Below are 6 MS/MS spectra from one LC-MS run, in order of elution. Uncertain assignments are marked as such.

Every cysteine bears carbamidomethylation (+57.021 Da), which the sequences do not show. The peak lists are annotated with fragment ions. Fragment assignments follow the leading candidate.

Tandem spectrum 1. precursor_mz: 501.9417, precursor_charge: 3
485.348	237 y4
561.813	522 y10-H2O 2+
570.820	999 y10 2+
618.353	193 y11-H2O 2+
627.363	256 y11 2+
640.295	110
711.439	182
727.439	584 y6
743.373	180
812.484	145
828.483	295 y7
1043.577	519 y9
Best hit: SYLPSQTP[Oxidation]EPLKK (70%)

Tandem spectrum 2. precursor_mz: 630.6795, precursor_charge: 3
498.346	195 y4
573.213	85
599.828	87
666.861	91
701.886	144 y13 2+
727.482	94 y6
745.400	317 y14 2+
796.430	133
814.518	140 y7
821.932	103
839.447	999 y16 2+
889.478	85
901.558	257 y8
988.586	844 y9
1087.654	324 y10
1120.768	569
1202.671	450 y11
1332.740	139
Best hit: IVSTSAEDVSSSTKPLIR (99%)
Elemental formula: C80H140N22O30
Precursor mass error: +3.2 ppm

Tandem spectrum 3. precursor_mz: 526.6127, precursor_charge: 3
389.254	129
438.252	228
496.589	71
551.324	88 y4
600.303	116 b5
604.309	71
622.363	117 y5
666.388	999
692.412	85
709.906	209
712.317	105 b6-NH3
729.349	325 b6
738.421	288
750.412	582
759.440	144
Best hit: KDELNEVGAAIYQK (90%)
Elemental formula: C69H112N18O24
Precursor mass error: +4.2 ppm

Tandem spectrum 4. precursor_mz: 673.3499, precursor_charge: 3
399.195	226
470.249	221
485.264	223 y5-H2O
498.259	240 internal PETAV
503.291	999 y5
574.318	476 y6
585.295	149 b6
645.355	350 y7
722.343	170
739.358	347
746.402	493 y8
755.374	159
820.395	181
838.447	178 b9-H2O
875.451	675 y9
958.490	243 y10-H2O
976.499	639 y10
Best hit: SVPETAVATSVTETAAPATSK (90%)
Elemental formula: C85H144N22O34
Precursor mass error: +3.1 ppm

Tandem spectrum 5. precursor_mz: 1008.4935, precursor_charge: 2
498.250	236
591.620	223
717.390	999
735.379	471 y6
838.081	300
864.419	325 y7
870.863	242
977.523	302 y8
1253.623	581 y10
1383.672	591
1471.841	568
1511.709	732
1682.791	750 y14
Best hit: GYITAQEEFLEGITW[Oxidation]SR (35%)

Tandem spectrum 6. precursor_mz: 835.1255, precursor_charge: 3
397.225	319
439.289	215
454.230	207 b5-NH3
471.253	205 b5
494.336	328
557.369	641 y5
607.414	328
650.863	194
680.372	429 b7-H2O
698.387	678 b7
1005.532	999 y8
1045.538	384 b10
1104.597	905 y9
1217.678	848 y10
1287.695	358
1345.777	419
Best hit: QTLAGLNPYSIQLVEEW[Trp->Kynurenin]PLISK (40%)

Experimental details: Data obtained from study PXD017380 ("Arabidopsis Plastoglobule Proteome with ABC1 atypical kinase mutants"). The sample comes from Arabidopsis thaliana. Recorded for this sample: strain: Col-0; time: 2.5 weeks growth; medium: soil, 16 hour photoperiod. Peptides were generated by digestion with trypsin. MS/MS acquired on Q Exactive.